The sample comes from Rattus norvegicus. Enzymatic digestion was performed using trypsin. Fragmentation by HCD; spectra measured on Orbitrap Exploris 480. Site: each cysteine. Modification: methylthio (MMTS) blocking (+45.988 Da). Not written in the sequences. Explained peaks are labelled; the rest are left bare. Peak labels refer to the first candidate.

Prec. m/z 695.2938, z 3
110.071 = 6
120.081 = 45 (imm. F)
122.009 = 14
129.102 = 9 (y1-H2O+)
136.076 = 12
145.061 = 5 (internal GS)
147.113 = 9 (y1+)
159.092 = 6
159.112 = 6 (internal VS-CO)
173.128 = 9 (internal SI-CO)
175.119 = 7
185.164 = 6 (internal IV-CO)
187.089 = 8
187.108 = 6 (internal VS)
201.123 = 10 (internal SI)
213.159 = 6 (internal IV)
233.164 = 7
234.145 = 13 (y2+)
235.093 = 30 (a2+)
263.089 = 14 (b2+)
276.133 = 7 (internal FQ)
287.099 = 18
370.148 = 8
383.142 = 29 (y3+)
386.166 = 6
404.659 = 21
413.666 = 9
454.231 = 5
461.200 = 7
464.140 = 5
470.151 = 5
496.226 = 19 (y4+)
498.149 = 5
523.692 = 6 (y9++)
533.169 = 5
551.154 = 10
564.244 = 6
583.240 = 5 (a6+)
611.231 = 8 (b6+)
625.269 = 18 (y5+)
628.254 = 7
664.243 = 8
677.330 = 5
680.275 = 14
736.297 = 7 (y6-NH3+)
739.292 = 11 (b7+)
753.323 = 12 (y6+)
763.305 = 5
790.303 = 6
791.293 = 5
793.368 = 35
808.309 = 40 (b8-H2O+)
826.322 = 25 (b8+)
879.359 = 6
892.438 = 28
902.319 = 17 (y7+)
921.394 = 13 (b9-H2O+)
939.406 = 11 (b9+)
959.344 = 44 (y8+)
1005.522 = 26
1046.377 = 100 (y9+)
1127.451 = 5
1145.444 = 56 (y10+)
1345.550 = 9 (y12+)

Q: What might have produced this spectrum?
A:
- LCGSGFQSIVSGCQEICSK, 0.90
Likely interfering peptide: GNDVLVIECNLR (2+, m/z 695.85): 175.119 -> y1+, 287.099 -> b3+, 386.166 -> b4+, 793.368 -> y6+, 892.438 -> y7+, 1005.522 -> y8+